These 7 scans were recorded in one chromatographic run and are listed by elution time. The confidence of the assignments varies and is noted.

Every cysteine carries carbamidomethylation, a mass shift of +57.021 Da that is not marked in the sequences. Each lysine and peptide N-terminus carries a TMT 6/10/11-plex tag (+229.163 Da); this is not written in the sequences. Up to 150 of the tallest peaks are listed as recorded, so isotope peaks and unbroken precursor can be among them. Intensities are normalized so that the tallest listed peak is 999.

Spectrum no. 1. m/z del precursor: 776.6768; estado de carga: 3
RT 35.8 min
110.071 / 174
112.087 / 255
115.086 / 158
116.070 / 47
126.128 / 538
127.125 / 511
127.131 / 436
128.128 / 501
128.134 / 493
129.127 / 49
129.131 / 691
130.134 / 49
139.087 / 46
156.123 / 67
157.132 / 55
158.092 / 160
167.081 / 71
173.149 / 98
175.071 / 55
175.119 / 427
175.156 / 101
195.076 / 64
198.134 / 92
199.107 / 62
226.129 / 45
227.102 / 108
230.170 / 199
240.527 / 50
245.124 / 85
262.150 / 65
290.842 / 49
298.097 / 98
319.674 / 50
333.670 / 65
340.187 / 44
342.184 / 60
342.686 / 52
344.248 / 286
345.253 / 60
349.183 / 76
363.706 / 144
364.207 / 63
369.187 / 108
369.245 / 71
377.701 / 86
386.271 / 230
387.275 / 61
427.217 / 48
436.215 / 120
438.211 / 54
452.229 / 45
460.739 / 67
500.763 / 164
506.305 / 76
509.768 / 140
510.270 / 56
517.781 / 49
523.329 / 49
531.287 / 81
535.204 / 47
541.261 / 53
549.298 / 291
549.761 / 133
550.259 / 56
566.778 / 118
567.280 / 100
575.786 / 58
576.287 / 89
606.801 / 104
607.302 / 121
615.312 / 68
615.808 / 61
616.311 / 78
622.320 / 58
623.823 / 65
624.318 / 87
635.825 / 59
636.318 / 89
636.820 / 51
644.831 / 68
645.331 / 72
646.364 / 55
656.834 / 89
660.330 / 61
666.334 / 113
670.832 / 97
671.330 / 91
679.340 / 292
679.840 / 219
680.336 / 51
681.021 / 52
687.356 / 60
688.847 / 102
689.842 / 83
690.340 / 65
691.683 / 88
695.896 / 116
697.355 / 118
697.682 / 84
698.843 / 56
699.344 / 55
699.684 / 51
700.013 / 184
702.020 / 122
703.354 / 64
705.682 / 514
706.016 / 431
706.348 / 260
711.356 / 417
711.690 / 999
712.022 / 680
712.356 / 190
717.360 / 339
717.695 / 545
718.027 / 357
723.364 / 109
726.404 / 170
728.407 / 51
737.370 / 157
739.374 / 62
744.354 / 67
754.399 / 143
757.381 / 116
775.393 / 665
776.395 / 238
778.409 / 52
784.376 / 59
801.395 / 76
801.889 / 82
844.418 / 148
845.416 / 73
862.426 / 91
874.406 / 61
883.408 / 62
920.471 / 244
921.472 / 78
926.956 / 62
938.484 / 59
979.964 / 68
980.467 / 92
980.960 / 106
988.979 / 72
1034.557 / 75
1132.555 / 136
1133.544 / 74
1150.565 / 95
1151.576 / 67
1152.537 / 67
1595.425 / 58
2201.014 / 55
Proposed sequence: RHCAPS(ph)PDRS(ph)PELSSSR (favoured) or RHCAPS(ph)PDRSPELS(ph)SSR (outside chance)
The doubt is over which residue is modified.
Species: Homo sapiens
Observed mass: 2327.009 Da
Assigned peaks (first sequence):
110.07,immonium H
112.09,immonium R-NH3
126.13,reporter
127.13,reporter
127.13,reporter
128.13,reporter
128.13,reporter
129.13,reporter
129.13,reporter
130.13,reporter
158.09,y1-NH3
175.12,y1
230.17,whole tag
245.12,y2-NH3
262.15,y2
333.67,b3-NH3++
340.19,int(PEL)
342.18,b3++
342.69,b3++ isotope
349.18,y3
369.19,b4-NH3++
377.70,b4++
386.27,b1
387.28,b1 isotope
427.22,int(PELS)
436.22,y4
460.74,b6-H3PO4++
500.76,y9-H3PO4++
506.31,b2-NH3
523.33,b2
531.29,y5-H2O
549.30,y5
566.78,b8-H3PO4++
567.28,b8-H3PO4++ isotope
606.80,y11-H3PO4++
607.30,y11-H3PO4++ isotope
644.83,b9-H3PO4++
645.33,b9-H3PO4++ isotope
660.33,y6-H2O
666.33,b3-NH3
726.40,a4
737.37,b4-NH3
754.40,b4
757.38,y7-H2O
844.42,y8-H3PO4
845.42,y8-H3PO4 isotope
920.47,b6-H3PO4
921.47,b6-H3PO4 isotope
1132.56,b8-H3PO4

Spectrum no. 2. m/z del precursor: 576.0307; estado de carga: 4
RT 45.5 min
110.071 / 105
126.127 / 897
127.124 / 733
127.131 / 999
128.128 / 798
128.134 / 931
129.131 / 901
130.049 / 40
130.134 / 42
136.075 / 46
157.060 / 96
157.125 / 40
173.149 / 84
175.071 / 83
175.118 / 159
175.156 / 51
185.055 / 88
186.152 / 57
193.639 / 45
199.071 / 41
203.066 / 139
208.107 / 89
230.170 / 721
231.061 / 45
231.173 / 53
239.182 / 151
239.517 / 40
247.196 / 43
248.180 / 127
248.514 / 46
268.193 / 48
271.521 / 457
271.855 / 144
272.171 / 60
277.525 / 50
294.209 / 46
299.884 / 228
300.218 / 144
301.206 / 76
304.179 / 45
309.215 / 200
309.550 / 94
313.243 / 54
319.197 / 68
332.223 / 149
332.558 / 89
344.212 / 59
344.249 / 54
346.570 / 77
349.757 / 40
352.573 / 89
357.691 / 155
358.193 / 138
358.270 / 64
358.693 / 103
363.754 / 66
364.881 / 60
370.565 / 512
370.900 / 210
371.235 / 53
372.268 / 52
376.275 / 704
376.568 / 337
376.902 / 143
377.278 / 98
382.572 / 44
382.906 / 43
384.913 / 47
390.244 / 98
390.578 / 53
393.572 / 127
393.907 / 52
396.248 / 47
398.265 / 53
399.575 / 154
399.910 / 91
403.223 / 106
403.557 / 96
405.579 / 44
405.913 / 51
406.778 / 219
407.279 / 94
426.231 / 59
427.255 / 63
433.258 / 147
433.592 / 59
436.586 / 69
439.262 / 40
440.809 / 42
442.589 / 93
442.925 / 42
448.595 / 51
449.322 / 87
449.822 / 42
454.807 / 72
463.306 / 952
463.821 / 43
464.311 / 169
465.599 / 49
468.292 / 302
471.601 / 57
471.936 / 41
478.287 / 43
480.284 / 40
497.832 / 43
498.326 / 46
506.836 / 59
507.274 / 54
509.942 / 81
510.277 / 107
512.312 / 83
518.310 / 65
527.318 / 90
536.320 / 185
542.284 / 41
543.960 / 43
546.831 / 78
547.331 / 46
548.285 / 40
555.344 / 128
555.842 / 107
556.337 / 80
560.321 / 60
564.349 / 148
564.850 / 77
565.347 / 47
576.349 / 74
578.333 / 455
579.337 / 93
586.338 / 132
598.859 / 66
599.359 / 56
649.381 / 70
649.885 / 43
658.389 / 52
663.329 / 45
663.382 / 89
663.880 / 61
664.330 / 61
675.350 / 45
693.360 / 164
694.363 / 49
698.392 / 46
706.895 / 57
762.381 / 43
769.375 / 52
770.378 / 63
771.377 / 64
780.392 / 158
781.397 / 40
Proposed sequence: RKS(ph)LSDS(ph)ESDDSK (favoured) or RKS(ph)LSDSES(ph)DDSK (outside chance) or RKSLS(ph)DS(ph)ESDDSK (outside chance)
The doubt is over which residue is modified.
Species: Homo sapiens
Observed mass: 2300.094 Da
Assigned peaks (first sequence):
126.13,reporter
127.12,reporter
127.13,reporter
128.13,reporter
128.13,reporter
129.13,reporter
130.13,reporter
193.64,b1++
230.17,whole tag
231.17,whole tag isotope
304.18,b3+++
363.75,b2-NH3++
372.27,b2++
376.28,y1
377.28,y1 isotope
406.78,b3-H3PO4++
407.28,b3-H3PO4++ isotope
463.31,y2
464.31,y2 isotope
506.84,b5-H3PO4++
512.31,b4++
560.32,y3-H2O
564.35,b6-H3PO4++
564.85,b6-H3PO4++ isotope
565.35,b6-H3PO4++ 2nd isotope
578.33,y3
579.34,y3 isotope
675.35,y4-H2O
693.36,y4
694.36,y4 isotope
762.38,y5-H2O
780.39,y5
781.40,y5 isotope

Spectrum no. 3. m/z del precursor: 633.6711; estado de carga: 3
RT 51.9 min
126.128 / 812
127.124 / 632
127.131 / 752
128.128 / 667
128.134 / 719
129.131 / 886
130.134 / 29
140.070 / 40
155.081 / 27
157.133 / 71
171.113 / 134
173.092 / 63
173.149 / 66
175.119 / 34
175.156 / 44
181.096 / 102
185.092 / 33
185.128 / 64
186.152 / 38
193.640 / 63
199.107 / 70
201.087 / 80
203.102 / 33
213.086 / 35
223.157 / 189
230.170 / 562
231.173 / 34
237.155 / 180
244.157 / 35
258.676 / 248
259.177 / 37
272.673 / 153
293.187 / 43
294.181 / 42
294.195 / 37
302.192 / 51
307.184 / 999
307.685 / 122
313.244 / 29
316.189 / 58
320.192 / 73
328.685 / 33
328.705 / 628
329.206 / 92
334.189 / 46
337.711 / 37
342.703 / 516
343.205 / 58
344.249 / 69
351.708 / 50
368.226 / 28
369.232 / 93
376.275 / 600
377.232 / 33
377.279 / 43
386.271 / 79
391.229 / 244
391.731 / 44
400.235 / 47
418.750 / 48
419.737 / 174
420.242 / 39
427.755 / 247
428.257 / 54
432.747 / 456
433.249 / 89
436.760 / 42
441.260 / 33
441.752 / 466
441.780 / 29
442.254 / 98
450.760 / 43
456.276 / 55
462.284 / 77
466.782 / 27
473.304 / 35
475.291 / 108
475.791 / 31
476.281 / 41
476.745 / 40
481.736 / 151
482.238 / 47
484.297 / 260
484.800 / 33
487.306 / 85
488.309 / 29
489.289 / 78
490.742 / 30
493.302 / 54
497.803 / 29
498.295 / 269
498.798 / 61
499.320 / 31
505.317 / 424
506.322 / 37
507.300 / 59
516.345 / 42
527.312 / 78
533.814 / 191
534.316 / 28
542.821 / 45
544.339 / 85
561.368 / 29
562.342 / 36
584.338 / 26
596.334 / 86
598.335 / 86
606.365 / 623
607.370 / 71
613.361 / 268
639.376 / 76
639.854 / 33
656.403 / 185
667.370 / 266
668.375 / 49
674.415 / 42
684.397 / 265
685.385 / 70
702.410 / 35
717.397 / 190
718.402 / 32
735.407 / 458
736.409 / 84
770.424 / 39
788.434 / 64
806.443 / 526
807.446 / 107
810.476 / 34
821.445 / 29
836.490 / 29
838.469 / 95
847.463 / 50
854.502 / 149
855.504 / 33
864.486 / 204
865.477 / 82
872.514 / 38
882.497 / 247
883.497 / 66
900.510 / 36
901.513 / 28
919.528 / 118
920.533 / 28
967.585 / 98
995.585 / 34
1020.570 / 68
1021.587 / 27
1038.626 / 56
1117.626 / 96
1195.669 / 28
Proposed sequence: RSAS(ph)APTLAETEK (secure)
Formula: C72[13C]8H138N19[15N]2O29P
Mass error: -0.1 ppm
Species: Homo sapiens
Observed mass: 1897.991 Da
Order taken from the database: S4-A5
Assigned peaks:
126.13,reporter
127.12,reporter
127.13,reporter
128.13,reporter
128.13,reporter
129.13,reporter
130.13,reporter
157.13,int(LA-CO)
171.11,int(PT-CO)
173.09,int(AE-CO)
181.10,int(PT-H2O)
185.13,int(LA)
193.64,b1++
199.11,int(PT)
201.09,int(AE)
230.17,whole tag
231.17,whole tag isotope
237.16,b2++
244.16,y2-H2O++
272.67,b3++
307.18,b4-H3PO4++
307.69,b4-H3PO4++ isotope
342.70,b5-H3PO4++
343.21,b5-H3PO4++ isotope
376.28,y1
377.28,y1 isotope
386.27,b1
391.23,b6-H3PO4++
391.73,b6-H3PO4++ isotope
441.75,b7-H3PO4++
442.25,b7-H3PO4++ isotope
456.28,b2-NH3
473.30,b2
481.74,b7-H2O++
482.24,b7-H2O++ isotope
487.31,y2-H2O
488.31,y2-H2O isotope
490.74,b7++
498.30,b8-H3PO4++
498.80,b8-H3PO4++ isotope
505.32,y2
506.32,y2 isotope
516.35,a3
527.31,b3-NH3
533.81,b9-H3PO4++
534.32,b9-H3PO4++ isotope
544.34,b3
598.34,b10-H3PO4++
606.37,y3
607.37,y3 isotope
613.36,b4-H3PO4
684.40,b5-H3PO4
717.40,y4-H2O
718.40,y4-H2O isotope
735.41,y4
736.41,y4 isotope
788.43,y5-H2O
806.44,y5
807.45,y5 isotope
882.50,b7-H3PO4
883.50,b7-H3PO4 isotope
919.53,y6
920.53,y6 isotope
995.59,b8-H3PO4
1020.57,y7
1117.63,y8
1195.67,b10-H3PO4

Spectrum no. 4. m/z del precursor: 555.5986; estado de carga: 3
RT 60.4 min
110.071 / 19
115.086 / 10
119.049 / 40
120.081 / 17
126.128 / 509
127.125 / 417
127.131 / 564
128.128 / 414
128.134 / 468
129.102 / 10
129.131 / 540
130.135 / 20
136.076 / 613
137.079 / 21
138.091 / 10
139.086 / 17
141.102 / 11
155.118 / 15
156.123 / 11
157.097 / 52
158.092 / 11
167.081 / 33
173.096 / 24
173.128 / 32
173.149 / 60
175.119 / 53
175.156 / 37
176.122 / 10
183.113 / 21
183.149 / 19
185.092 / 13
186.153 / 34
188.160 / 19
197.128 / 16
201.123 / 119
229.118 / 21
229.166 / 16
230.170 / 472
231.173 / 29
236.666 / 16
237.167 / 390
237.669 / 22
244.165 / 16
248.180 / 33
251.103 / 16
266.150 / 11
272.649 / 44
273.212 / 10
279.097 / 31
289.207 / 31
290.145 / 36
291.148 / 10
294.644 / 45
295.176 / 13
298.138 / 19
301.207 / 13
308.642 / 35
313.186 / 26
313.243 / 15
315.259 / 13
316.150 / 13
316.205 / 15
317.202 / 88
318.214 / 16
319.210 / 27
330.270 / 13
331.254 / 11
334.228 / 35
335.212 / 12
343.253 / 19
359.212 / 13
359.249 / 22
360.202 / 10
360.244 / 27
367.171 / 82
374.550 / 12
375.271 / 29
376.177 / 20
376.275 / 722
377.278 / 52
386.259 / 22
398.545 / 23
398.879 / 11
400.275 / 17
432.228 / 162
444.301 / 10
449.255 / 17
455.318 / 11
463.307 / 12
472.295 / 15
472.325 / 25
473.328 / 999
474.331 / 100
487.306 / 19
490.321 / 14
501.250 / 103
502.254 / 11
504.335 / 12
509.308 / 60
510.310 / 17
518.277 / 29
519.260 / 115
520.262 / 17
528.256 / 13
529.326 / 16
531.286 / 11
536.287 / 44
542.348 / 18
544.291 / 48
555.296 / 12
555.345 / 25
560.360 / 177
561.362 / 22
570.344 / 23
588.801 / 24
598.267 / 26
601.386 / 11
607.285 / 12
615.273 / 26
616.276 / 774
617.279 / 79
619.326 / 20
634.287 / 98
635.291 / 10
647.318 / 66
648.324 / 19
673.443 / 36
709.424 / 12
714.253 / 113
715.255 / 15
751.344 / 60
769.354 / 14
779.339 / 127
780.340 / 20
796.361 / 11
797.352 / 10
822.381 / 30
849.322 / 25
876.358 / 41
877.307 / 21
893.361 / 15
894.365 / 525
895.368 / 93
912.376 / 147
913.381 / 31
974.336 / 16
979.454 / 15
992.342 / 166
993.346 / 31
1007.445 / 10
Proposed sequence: SDS(ph)DYDLSPK (secure)
Formula: C63[13C]8H112N13[15N]2O28P
Mass error: -0.5 ppm
Observed mass: 1663.774 Da
Order taken from the database: S3-D4, Y5-D6
Assigned peaks:
126.13,reporter
127.13,reporter
127.13,reporter
128.13,reporter
128.13,reporter
129.13,reporter
130.14,reporter
136.08,immonium Y
137.08,immonium Y isotope
157.10,int(SP-CO)
167.08,int(SP-H2O)
173.13,int(LS-CO)
183.11,int(LS-H2O)
185.09,int(SP)
201.12,int(LS)
229.12,int(DL)
230.17,whole tag
231.17,whole tag isotope
237.17,y2++
237.67,y2++ isotope
251.10,int(DY-CO)
279.10,int(DY)
289.21,a1
298.14,int(DLS-H2O)
316.15,int(DLS)
317.20,b1
359.25,y1-NH3
376.28,y1
377.28,y1 isotope
432.23,b2
455.32,y2-H2O
473.33,y2
474.33,y2 isotope
501.25,b3-H3PO4
502.25,b3-H3PO4 isotope
542.35,y3-H2O
560.36,y3
561.36,y3 isotope
616.28,b4-H3PO4
617.28,b4-H3PO4 isotope
673.44,y4
714.25,b4
715.26,b4 isotope
779.34,b5-H3PO4
780.34,b5-H3PO4 isotope
894.37,b6-H3PO4
895.37,b6-H3PO4 isotope
974.34,b6-H2O
992.34,b6
993.35,b6 isotope
1007.45,b7-H3PO4

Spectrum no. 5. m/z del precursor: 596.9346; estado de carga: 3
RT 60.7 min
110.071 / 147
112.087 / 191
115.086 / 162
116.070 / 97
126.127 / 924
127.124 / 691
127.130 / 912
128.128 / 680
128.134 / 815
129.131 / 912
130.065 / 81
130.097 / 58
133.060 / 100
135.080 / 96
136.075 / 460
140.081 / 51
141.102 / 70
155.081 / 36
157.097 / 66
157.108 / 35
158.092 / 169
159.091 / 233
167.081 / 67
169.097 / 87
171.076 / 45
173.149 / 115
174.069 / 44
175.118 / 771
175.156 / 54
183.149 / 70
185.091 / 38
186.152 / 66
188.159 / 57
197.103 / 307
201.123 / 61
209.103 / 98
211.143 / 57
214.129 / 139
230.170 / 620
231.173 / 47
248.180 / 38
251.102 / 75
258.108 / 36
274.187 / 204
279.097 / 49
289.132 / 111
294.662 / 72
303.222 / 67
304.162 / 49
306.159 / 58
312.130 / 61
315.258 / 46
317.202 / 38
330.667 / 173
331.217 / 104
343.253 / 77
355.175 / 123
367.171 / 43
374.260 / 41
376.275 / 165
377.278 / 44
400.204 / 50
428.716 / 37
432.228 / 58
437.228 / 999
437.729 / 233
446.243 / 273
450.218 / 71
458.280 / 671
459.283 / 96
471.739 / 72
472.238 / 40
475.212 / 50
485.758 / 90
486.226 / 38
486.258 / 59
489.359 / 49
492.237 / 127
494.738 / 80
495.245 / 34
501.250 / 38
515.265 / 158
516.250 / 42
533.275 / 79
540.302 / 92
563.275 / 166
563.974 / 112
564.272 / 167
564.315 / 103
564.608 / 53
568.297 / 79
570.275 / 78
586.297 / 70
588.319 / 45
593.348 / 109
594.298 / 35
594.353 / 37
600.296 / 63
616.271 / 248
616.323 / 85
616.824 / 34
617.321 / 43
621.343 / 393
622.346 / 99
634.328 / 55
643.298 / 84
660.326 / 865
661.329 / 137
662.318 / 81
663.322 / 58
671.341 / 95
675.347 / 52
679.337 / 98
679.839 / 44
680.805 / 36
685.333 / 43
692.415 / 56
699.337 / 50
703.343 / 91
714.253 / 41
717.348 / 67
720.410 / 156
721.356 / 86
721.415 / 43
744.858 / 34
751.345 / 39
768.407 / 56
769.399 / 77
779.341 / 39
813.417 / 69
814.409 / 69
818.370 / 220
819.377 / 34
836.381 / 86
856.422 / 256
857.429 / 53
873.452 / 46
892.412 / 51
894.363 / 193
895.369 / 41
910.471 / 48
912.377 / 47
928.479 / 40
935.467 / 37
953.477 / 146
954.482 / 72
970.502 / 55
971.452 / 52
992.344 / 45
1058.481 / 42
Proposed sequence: TDSTS(ph)DGRPAWMR (probable) or TDST(ph)SDGRPAWMR (outside chance)
The doubt is over which residue is modified.
Formula: C68[13C]4H115N21[15N]O27PS
Mass error: -2.5 ppm
Species: Homo sapiens
Observed mass: 1787.782 Da
Order taken from the database: G7-R8
Assigned peaks (first sequence):
112.09,immonium R-NH3
126.13,reporter
127.12,reporter
127.13,reporter
128.13,reporter
128.13,reporter
129.13,reporter
141.10,int(PA-CO)
157.11,y1-H2O
158.09,y1-NH3
159.09,immonium W
169.10,int(PA)
175.12,y1
214.13,int(GR)
230.17,whole tag
231.17,whole tag isotope
289.13,y2-NH3
303.22,a1
306.16,y2
330.67,y5++
331.22,b1
355.18,int(PAW)
400.20,y6-NH3++
428.72,y7-NH3++
437.23,y7++
437.73,y7++ isotope
446.24,b2
475.21,y3-NH3
486.23,y8-NH3++
492.24,y3
494.74,y8++
515.27,b3-H2O
516.25,b8-H3PO4++
533.28,b3
563.28,y4
564.27,p-H3PO4+++
564.61,p-H3PO4+++ isotope
600.30,b10-H3PO4++
634.33,b4
643.30,y5-NH3
660.33,y5
661.33,y5 isotope
680.81,y12-H3PO4++
703.34,b5-H3PO4
818.37,b6-H3PO4
819.38,b6-H3PO4 isotope
856.42,y7-NH3
857.43,y7-NH3 isotope
873.45,y7
971.45,y8-NH3

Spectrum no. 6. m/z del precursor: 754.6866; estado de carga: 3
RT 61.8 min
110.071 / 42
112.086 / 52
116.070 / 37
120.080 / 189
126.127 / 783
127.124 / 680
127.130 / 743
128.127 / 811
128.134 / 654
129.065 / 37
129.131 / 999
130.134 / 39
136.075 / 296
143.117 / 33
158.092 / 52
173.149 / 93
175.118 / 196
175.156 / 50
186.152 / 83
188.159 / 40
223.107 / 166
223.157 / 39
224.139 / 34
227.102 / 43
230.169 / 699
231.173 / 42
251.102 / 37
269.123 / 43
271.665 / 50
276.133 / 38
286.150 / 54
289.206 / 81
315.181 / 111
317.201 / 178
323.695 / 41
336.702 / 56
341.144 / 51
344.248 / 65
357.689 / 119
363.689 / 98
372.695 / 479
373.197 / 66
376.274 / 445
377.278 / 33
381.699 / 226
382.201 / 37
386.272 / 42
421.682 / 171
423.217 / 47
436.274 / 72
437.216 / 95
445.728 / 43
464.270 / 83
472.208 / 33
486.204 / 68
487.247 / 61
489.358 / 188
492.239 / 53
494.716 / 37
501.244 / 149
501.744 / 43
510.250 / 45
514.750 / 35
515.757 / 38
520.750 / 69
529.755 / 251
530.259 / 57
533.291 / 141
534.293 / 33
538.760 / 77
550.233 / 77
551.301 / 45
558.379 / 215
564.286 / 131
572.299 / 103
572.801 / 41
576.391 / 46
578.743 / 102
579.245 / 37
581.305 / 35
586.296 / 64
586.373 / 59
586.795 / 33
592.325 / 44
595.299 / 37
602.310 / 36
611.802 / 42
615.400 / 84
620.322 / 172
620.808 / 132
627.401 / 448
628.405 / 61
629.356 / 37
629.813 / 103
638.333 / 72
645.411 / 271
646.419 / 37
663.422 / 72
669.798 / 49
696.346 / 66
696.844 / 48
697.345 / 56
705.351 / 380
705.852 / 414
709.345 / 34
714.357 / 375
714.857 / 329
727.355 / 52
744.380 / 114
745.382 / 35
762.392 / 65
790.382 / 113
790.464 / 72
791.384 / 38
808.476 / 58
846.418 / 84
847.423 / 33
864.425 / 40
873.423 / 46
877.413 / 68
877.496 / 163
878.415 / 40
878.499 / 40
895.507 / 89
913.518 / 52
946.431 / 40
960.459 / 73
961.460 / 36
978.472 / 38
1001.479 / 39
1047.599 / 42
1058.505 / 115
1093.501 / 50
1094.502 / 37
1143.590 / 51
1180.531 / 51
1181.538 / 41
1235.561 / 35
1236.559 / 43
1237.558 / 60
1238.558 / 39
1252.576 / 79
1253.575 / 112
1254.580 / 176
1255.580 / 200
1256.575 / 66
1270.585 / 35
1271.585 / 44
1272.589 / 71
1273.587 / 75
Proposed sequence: RSS(ph)SDEQGLSYS(ph)SLK (outside chance) or RSS(ph)SDEQGLSYSS(ph)LK (outside chance) or RS(ph)SSDEQGLSYS(ph)SLK (outside chance) or RS(ph)SSDEQGLSYSS(ph)LK (outside chance)
The doubt is over which residue is modified.
Observed mass: 2261.038 Da
Assigned peaks (first sequence):
112.09,immonium R-NH3
126.13,reporter
127.12,reporter
127.13,reporter
128.13,reporter
128.13,reporter
129.13,reporter
130.13,reporter
136.08,immonium Y
230.17,whole tag
231.17,whole tag isotope
271.67,b3-H3PO4++
315.18,b4-H3PO4++
363.69,y4-NH3++
372.70,b5-H3PO4++
373.20,b5-H3PO4++ isotope
376.27,y1
377.28,y1 isotope
386.27,b1
421.68,b5++
437.22,b6-H3PO4++
486.20,b6++
489.36,y2
501.24,b7-H3PO4++
501.74,b7-H3PO4++ isotope
529.76,b8-H3PO4++
530.26,b8-H3PO4++ isotope
550.23,b7++
558.38,y3-H2O
576.39,y3
578.74,b8++
579.25,b8++ isotope
586.30,b9-H3PO4++
586.80,b9-H3PO4++ isotope
629.36,b4-H3PO4
629.81,b10-H3PO4++
645.41,y4-H3PO4
646.42,y4-H3PO4 isotope
669.80,b10-H2O++
744.38,b5-H3PO4
745.38,b5-H3PO4 isotope
808.48,y5-H3PO4
873.42,b6-H3PO4
895.51,y6-H3PO4
1001.48,b7-H3PO4
1058.51,b8-H3PO4

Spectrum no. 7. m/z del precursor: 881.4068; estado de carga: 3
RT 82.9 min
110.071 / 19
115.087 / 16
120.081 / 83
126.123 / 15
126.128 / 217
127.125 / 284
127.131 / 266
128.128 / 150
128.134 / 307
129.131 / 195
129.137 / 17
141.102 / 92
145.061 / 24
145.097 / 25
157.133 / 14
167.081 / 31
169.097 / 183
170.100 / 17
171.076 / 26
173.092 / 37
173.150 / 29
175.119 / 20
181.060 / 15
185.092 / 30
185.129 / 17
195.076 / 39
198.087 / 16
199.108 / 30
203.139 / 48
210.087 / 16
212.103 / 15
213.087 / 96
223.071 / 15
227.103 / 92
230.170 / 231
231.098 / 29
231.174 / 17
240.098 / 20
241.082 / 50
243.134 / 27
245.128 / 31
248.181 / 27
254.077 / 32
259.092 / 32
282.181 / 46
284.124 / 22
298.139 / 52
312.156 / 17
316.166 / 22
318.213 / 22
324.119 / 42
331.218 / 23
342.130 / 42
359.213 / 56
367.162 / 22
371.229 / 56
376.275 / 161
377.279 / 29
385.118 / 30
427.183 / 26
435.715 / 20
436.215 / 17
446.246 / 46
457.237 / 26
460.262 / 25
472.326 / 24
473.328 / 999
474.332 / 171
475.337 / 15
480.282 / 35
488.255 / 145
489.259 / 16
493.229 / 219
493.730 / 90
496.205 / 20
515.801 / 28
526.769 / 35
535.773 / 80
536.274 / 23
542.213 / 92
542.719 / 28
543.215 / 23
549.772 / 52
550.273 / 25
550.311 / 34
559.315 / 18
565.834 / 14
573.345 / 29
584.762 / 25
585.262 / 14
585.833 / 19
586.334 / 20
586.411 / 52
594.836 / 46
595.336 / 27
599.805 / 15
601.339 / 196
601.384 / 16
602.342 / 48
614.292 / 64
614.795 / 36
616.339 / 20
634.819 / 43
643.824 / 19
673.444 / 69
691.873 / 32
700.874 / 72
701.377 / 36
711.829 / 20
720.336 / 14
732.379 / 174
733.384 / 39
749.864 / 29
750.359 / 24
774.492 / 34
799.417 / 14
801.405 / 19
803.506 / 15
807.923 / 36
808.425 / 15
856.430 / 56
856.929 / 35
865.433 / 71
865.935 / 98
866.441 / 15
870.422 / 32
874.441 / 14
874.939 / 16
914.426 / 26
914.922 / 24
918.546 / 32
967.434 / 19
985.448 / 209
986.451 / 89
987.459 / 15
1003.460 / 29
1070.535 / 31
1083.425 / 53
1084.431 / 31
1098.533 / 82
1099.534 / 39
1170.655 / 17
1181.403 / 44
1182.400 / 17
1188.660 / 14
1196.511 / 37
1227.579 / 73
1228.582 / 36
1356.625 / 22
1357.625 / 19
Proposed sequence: EELMS(ph)S(ph)DLEETAGSTSIPK (probable)
Formula: C99[13C]8H180N22[15N]2O46P2S
Mass error: +3.7 ppm
Species: Homo sapiens
Observed mass: 2641.199 Da
Order taken from the database: S5-D7, L8-A12, G13-S14
Assigned peaks:
126.12,reporter
126.13,reporter
127.13,reporter
127.13,reporter
128.13,reporter
128.13,reporter
129.13,reporter
129.14,reporter
230.17,whole tag
231.17,whole tag isotope
331.22,a1
359.21,b1
376.28,y1
377.28,y1 isotope
460.26,a2
473.33,y2
474.33,y2 isotope
475.34,y2 2nd isotope
488.26,b2
489.26,b2 isotope
573.35,a3
586.41,y3
601.34,b3
602.34,b3 isotope
673.44,y4
732.38,b4
733.38,b4 isotope
774.49,y5
801.41,b5-H3PO4
918.55,y7
1083.43,b7-H3PO4
1084.43,b7-H3PO4 isotope
1181.40,b7
1182.40,b7 isotope
1196.51,b8-H3PO4

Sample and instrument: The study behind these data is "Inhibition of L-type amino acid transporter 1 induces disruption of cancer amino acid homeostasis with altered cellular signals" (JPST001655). Species of origin: Homo sapiens. Recorded for this sample: material: biliary tract cancer cells; strain: KKU-100; time: 15 min; extract: Fe(III)-IMAC phosphopeptide enrichment. Digestion protease: trypsin. Data were collected on Q Exactive.